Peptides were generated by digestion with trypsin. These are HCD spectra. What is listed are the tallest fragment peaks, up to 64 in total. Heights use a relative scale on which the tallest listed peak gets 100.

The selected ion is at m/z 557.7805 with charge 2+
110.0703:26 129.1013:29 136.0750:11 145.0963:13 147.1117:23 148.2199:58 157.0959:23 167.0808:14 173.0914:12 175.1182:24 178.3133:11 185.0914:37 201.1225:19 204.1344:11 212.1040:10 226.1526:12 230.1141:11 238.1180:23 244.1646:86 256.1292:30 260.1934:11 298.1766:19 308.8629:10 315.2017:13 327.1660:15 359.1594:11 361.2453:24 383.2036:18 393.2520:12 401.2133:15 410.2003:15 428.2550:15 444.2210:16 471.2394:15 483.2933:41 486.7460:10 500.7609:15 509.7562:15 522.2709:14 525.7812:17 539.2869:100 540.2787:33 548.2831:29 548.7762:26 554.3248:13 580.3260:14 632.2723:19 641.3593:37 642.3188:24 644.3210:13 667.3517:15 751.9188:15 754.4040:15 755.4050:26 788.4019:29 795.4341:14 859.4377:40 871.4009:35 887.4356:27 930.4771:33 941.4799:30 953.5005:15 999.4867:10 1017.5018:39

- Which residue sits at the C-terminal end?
  Lysine (K)

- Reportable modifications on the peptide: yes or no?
  Yes. Modification list: oxidation on M5.

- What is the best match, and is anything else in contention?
  PSAAM(+15.99)SAPAAPK
Match confidence: 0.99

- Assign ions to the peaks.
  244.1646 = y2; 483.2933 = y5; 859.4377 = y9; 1017.5018 = y11; 641.3593 = y7; 185.0914 = b2; 871.4009 = b10; 930.4771 = y10; 256.1292 = b3; 788.4019 = y8; 129.1013 = y1-H2O; 548.7762 = precursor-H2O 2+; 157.0959 = a2; 147.1117 = y1; 238.1180 = b3-H2O; 632.2723 = b7; 298.1766 = y3-NH3; 525.7812 = precursor-CH4SO 2+; 953.5005 = y11-CH4SO; 410.2003 = b5-CH4SO; 327.1660 = b4; 167.0808 = b2-H2O; 795.4341 = y9-CH4SO; 315.2017 = y3; 554.3248 = y6; 226.1526 = y2-H2O; 230.1141 = internal SAA; 999.4867 = y11-H2O; 212.1040 = internal SAA-H2O